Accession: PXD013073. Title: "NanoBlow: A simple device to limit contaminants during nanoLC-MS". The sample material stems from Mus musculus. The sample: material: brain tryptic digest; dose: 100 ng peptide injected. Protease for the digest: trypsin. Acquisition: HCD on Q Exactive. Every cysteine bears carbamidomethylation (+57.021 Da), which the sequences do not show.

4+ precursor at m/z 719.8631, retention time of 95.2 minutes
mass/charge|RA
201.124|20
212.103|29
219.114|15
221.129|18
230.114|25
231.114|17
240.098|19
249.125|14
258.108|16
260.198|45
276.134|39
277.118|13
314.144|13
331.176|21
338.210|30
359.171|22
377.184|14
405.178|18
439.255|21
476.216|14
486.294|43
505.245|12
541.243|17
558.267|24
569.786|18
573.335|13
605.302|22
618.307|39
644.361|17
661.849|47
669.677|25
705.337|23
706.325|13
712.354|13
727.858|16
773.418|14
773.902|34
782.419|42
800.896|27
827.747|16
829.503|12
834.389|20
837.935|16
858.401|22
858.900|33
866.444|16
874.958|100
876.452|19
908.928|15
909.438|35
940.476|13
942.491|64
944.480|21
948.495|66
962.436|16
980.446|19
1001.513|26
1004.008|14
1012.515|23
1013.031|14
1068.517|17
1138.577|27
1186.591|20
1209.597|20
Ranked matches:
- AGTFQAFEQFGQQLLAHGHYASPEIK via the M+1 peak, probability 90%
Molecular formula: C132H191N35O38 | Protein match: Spectrin alpha chain, non-erythrocytic 1 (Sptan1, P16546) | Protein's organism: Mus musculus
Peaks accounted for: {"b3-H2O": 212.103, "int. AF": 219.114, "int. TF-CO": 221.129, "b3": 230.114, "int. TF-H2O": 231.114, "int. EQ-H2O": 240.098, "int. TF": 249.125, "int. EQ": 258.108, "y2": 260.198, "int. FQ": 276.134, "int. FE": 277.118, "int. GQQ": 314.144, "b4-H2O": 359.171, "b4": 377.184, "int. FEQ": 405.178, "int. QAFE": 476.216, "y4": 486.294, "b5": 505.245, "b6-H2O": 558.267, "y10++": 569.786, "y5": 573.335, "y11++": 605.302, "y6": 644.361, "y12++": 661.849, "b7-H2O": 705.337, "b7-NH3": 706.325, "y14-H2O++": 773.418, "y14-NH3++": 773.902, "y14++": 782.419, "b8-H2O": 834.389, "y15-NH3++": 837.935, "y16-NH3++": 866.444, "y16++": 874.958, "y8": 944.480, "y17++": 948.495, "b9-H2O": 962.436, "b9": 980.446, "y9": 1001.513, "y18-NH3++": 1004.008, "y18++": 1012.515, "y19-NH3++": 1068.517, "y10": 1138.577, "y11": 1209.597}